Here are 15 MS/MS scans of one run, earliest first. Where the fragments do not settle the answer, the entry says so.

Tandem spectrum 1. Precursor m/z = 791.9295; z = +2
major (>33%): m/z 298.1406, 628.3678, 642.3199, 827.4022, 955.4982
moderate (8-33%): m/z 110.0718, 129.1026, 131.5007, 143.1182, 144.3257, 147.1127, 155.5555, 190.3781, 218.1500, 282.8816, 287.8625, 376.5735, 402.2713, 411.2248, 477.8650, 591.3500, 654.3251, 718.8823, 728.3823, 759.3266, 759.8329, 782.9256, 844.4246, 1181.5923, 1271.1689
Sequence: AVAREDANKPEALAK (highly likely)
Chemical formula: C67H115N21O23
Bonds covered: 6 of 14
From protein: Heteroous nuclear ribonucleoprotein A0 (HNRNPA0, A0A671YDI5)
Observed mass: 1581.844 Da
Peak identities: {"y1-H2O": 129.1026, "a2": 143.1182, "y1": 147.1127, "y2": 218.1500, "internal-PEA": 298.1406, "y4": 402.2713, "internal-PEAL": 411.2248, "y6": 628.3678, "b6": 642.3199, "b14^2+": 718.8823, "precursor-H2O^2+": 782.9256, "b8": 827.4022, "b9": 955.4982, "b11": 1181.5923}

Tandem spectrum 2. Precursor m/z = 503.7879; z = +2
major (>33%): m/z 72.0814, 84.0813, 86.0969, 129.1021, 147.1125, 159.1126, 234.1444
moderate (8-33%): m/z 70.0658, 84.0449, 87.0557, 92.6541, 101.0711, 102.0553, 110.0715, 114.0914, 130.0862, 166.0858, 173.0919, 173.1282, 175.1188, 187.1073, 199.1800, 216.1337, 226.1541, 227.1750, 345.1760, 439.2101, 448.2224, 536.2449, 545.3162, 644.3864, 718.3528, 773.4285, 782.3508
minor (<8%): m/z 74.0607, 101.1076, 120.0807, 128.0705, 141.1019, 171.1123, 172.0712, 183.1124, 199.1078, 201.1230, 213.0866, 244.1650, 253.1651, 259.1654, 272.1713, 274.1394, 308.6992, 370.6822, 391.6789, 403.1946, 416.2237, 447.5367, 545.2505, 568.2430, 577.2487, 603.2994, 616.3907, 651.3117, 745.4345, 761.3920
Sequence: IRQFVESK (almost certain)
Chemical formula: C45H75N13O13
Bonds covered: 4 of 7
Observed mass: 1005.561 Da
Peak identities: {"Imm-V": 72.0814, "Imm-E-H2O": 84.0449, "Imm-K-NH3": 84.0813, "Imm-L/I": 86.0969, "Imm-Q": 101.0711, "Imm-K": 101.1076, "Imm-E": 102.0553, "Imm-F": 120.0807, "y1-H2O": 129.1021, "y1-NH3": 130.0862, "y1": 147.1125, "y2-H2O": 216.1337, "y2": 234.1444, "b2-NH3": 253.1651, "y3-H2O": 345.1760, "b4": 545.3162, "a5": 616.3907, "b5": 644.3864, "a6": 745.4345, "b6": 773.4285}

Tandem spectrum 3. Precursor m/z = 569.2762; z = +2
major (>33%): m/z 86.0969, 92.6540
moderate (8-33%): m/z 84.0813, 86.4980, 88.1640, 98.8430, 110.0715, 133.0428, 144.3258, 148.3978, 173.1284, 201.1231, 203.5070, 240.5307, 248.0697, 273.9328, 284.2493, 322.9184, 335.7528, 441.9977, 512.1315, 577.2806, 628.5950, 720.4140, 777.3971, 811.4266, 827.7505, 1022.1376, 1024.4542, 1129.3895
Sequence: LSC(cam)SLEEATK (highly likely)
Chemical formula: C46H80N12O19S
Bonds covered: 4 of 9
From protein: Regulator of nonsense transcripts 2 (UPF2, A0A671Y960)
Observed mass: 1136.538 Da
Peak identities: {"Imm-K-NH3": 84.0813, "Imm-L/I": 86.0969, "Imm-C(cam)": 133.0428, "a2": 173.1284, "b2": 201.1231, "y5": 577.2806, "y7": 777.3971, "y9": 1024.4542}

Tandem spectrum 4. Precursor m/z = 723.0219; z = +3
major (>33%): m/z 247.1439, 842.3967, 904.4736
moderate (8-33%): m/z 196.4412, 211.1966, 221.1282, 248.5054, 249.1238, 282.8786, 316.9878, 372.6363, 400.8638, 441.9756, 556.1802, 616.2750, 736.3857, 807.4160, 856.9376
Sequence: VFTPETNGSATGTPASSSSQLK (about even)
Observed mass: 2166.044 Da
Peak identities: {"b2": 247.1439, "y7": 736.3857, "y8": 807.4160, "y9": 904.4736}

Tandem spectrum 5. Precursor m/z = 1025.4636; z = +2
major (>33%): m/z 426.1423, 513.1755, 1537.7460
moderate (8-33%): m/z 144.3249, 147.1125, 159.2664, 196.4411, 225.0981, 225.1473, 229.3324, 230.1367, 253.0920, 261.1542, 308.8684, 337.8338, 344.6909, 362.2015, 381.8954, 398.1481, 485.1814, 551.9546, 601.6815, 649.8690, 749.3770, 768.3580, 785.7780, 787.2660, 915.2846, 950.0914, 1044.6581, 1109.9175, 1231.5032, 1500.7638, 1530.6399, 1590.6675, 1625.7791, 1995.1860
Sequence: (ac)-MDHSPTTSSLMASSNVTNK (highly likely)
Chemical formula: C82H136N24O33S2
Bonds covered: 6 of 18
From protein: Heterogeneous nuclear ribonucleoprotein C (LOC115572462, A0A671WNG3)
Observed mass: 2048.913 Da
Peak identities: {"y1": 147.1125, "internal-HS": 225.0981, "internal-DH": 253.0920, "y2": 261.1542, "y3": 362.2015, "a3": 398.1481, "b3": 426.1423, "a4": 485.1814, "b4": 513.1755, "y7": 749.3770, "y15": 1537.7460}

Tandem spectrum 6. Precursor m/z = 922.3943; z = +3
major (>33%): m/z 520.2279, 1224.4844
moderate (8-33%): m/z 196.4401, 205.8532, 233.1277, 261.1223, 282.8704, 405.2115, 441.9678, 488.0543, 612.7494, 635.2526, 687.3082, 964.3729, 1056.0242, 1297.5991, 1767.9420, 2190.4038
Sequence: YIQANGGIDTEESYPYEAEDGQC(cam)R (about even)
Observed mass: 2764.161 Da
Peak identities: {"internal-YP-CO": 233.1277, "internal-YP": 261.1223, "b3": 405.2115, "y4": 520.2279, "y10^2+": 612.7494, "y5": 635.2526, "b7-NH3": 687.3082, "y8": 964.3729, "y10": 1224.4844}

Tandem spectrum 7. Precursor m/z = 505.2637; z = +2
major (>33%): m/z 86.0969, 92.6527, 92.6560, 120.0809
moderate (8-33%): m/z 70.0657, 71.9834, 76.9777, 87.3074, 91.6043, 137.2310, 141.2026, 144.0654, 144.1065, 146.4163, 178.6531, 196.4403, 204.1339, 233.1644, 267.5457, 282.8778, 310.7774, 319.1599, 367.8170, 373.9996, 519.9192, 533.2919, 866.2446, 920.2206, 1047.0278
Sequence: DTFITLDGK (highly likely)
Chemical formula: C45H72N10O16
Bonds covered: 3 of 8
From protein: Poly [ADP-ribose] polymerase (PARP3, A0A671UE98)
Observed mass: 1008.513 Da
Peak identities: {"Imm-L/I": 86.0969, "Imm-F": 120.0809, "y2": 204.1339, "y3": 319.1599, "y5": 533.2919}

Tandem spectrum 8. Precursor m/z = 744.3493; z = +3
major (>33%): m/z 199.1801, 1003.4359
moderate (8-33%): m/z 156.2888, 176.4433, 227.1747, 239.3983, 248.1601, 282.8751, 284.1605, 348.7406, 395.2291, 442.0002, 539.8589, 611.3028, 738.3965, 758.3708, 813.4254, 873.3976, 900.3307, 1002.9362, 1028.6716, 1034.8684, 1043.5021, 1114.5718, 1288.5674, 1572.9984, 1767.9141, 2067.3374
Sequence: IISSGDQDKDEGLDFSEFTK (highly likely)
Chemical formula: C96H147N23O38
Bonds covered: 7 of 19
From protein: Solute carrier family 25 member 24 (slc25a24, A0A671YTJ7)
Observed mass: 2230.026 Da
Peak identities: {"a2": 199.1801, "b2": 227.1747, "y2": 248.1601, "y3": 395.2291, "y5": 611.3028, "y6": 758.3708, "y7": 873.3976, "y18^2+": 1002.9362, "y9": 1043.5021}

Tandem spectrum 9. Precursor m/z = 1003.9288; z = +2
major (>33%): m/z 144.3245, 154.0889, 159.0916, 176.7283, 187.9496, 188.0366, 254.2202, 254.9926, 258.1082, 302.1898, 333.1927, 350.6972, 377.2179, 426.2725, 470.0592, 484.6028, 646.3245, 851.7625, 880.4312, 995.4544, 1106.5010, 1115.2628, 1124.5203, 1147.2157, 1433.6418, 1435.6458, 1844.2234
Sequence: SDNQEFYQDSFGQQWK (highly likely)
Chemical formula: C89H119N23O31
Bonds covered: 5 of 15
From protein: Synaptotagmin binding, cytoplasmic RNA interacting protein (SYNCRIP, A0A671U0E9)
Observed mass: 2005.843 Da
Peak identities: {"Imm-W": 159.0916, "y2": 333.1927, "y5": 646.3245, "y7": 880.4312, "y8": 995.4544, "y9-NH3": 1106.5010, "y11": 1433.6418}

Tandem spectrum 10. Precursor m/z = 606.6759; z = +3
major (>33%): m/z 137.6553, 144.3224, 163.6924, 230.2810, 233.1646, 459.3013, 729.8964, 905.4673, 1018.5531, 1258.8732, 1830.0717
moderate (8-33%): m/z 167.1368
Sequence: LFVGGLNVLTTEDGVRK (highly likely)
Chemical formula: C81H136N22O25
Bonds covered: 4 of 16
From protein: RRM domain-containing protein (A0A671Y6Y4)
Observed mass: 1817.006 Da
Peak identities: {"a2": 233.1646, "y4": 459.3013, "y14^2+": 729.8964, "y8": 905.4673, "y9": 1018.5531}

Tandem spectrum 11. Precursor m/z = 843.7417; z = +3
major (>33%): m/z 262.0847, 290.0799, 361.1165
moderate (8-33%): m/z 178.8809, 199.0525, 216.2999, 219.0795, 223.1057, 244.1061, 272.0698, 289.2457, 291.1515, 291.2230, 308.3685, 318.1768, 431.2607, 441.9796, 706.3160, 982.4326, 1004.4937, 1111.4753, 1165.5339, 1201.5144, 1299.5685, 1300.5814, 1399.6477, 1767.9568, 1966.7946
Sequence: ISYSNPVRQPLYEFEDC(cam)LGGGK (about even)
Observed mass: 2528.203 Da
Peak identities: {"y4": 318.1768, "y5": 431.2607, "y7": 706.3160, "y9": 982.4326, "y10": 1111.4753}
Probable second peptide in the scan: C(cam)EAFGWNTYVVDGHDVEELC(cam)K/3 at m/z 843.37, with b2 290.0799, b3 361.1165, y10 1201.5144, y11 1300.5814, y12 1399.6477

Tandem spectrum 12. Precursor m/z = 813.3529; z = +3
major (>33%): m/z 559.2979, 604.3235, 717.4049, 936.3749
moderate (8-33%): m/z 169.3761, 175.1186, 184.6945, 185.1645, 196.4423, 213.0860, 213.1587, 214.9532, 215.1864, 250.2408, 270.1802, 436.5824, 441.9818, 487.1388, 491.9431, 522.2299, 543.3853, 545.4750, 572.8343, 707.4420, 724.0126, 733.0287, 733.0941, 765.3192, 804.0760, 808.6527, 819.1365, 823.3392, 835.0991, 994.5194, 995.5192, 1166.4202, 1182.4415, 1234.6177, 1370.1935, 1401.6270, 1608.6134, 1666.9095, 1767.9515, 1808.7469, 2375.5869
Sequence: RYSDENGNMDFDNYIGC(cam)LVR (highly likely)
Chemical formula: C102H152N30O36S2
Bonds covered: 8 of 19
From protein: Calpain small 1a (capns1a, U5YQT2)
Observed mass: 2437.037 Da
Peak identities: {"y1": 175.1186, "b4": 522.2299, "y5": 604.3235, "y6": 717.4049, "b6": 765.3192, "b8": 936.3749, "y8": 994.5194, "y8 isotope": 995.5192, "b10": 1182.4415}

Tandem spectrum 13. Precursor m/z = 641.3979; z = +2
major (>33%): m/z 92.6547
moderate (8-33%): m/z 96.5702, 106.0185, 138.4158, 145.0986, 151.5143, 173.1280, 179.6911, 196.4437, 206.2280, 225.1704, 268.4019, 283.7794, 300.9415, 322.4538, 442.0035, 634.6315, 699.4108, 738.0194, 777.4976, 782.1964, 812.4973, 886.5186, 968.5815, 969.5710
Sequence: TVLGVLNLPLSR (highly likely)
Chemical formula: C58H104N16O16
Bonds covered: 3 of 11
From protein: Extended synaptotagmin-3 (esyt3, A0A671W049)
Observed mass: 1280.781 Da
Peak identities: {"a2": 173.1280, "y6": 699.4108, "y7": 812.4973, "y9": 968.5815}

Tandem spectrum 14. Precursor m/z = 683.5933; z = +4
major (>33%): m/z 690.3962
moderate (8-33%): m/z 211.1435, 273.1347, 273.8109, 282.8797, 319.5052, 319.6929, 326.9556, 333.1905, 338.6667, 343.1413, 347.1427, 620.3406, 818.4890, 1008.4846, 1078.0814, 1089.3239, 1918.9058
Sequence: QFFFNWLDKDESTGPTKPFITGR (about even)
Observed mass: 2730.344 Da
Peak identities: {"y3": 333.1905, "y6": 690.3962, "y7": 818.4890}

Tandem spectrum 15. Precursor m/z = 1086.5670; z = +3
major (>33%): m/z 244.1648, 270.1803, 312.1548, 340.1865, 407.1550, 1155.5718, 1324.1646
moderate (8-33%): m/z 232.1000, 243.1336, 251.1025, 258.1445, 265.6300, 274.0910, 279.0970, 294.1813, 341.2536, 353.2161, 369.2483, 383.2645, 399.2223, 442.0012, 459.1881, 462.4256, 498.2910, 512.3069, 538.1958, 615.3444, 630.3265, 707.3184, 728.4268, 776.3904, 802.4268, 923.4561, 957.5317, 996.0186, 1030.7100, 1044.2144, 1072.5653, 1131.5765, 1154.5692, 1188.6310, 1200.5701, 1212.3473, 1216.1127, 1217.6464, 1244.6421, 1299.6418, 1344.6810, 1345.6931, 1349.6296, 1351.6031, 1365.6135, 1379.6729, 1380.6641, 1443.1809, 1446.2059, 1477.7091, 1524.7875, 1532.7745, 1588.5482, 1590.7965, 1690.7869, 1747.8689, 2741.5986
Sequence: VIGVLEPLEPEDFTKLEFEDQTIGTNVPK (highly likely)
Chemical formula: C148H233N33O49
Bonds covered: 11 of 28
From protein: Elongation factor G, mitochondrial (GFM1, A0A671W3B5)
Observed mass: 3256.679 Da
Peak identities: {"y2": 244.1648, "b3": 270.1803, "internal-LEP": 340.1865, "a4": 341.2536, "b4": 369.2483, "internal-IGVL": 383.2645, "internal-GVLE": 399.2223, "y6": 615.3444, "y7": 728.4268, "y9": 957.5317, "y10": 1072.5653, "y20^2+": 1154.5692, "y23^2+": 1324.1646, "y24-H2O^2+": 1379.6729, "y13": 1477.7091, "y14": 1590.7965}

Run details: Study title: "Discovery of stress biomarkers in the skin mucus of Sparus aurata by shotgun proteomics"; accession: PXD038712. Sample from Sparus aurata. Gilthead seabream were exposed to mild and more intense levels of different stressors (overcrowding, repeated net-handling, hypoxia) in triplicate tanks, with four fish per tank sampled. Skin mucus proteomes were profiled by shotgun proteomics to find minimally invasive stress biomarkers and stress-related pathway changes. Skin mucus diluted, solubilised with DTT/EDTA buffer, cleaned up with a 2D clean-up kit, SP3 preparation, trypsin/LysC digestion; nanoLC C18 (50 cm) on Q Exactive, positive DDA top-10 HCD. The sample: material: skin mucus; treatment: hypoxia. The peptides come from proteins digested with trypsin. The experiment used Q Exactive as its mass spectrometer.